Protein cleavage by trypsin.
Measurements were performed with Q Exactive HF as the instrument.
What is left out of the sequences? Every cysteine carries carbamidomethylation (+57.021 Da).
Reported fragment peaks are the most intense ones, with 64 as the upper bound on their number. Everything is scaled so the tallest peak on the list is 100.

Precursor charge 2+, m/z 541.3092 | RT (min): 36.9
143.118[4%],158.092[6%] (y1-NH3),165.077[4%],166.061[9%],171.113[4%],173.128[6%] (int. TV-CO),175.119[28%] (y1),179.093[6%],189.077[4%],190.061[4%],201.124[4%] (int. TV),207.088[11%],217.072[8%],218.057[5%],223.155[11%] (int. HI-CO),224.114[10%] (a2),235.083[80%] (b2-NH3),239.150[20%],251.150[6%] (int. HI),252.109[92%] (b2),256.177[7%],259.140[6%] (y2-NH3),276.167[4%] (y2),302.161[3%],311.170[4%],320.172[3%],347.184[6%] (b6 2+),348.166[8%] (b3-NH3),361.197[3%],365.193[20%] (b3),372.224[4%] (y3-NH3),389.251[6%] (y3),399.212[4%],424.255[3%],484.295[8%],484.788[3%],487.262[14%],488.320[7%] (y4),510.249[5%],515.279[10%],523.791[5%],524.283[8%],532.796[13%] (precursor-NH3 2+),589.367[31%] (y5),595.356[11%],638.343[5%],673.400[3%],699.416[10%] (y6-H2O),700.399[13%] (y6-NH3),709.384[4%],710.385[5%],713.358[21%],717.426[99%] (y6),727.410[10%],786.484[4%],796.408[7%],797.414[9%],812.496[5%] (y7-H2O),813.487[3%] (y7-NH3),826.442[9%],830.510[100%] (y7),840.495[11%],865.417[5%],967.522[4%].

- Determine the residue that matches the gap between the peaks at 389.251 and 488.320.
  The spacing of 99.069 matches valine (V), whose residue mass is 99.068.

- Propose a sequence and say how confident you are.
  NHIQTVLTR
Certainty: 0.99

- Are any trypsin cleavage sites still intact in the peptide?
  Missed sites: 0.

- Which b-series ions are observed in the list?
  b2, b3 and b6.

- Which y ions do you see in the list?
  y1, y2, y3, y4, y5, y6 and y7.

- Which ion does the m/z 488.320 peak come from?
  The ion at m/z 488.320 is y4, corresponding to the last 4 residues (VLTR), charge 1+.